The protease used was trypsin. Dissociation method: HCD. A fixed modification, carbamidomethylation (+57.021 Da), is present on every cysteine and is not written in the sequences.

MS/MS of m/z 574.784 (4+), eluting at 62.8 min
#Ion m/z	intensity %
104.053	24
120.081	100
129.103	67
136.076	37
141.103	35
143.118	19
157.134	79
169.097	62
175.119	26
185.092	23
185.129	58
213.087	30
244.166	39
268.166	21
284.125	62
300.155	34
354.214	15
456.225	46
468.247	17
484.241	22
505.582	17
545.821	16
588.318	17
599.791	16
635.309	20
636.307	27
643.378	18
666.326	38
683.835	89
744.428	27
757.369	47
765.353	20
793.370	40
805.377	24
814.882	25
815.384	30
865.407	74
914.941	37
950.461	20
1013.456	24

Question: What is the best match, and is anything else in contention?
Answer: LADPAVTDFPAGKGYPCKTCK 99%

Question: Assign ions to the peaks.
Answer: 120.08 imm. F, 129.10 y1-H2O+, 136.08 imm. Y, 141.10 PA-CO internal, 157.13 a2+, 169.10 PA internal, 185.09 DP-CO internal, 185.13 b2+, 213.09 DP internal, 268.17 PAV internal, 284.13 ADP internal, 300.16 b3+, 354.21 PAGK internal, 456.23 y12+++, 468.25 b5+, 484.24 PAVTD internal, 599.79 y10++, 635.31 y11++, 666.33 y18+++, 683.84 y12++, 757.37 y13++, 793.37 y6+, 814.88 y14++, 815.38 y14++ isotope, 865.41 y15++, 914.94 y16++, 950.46 y17++, 1013.46 y8+

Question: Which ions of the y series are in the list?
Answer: y6, y8, y10, y11, y12, y13, y14, y15, y16, y17 and y18.

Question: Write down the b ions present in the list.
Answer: b2, b3 and b5.

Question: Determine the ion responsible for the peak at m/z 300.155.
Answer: Peak at m/z 300.155, assigned b3+: the first 3 residues (LAD), charge 1+.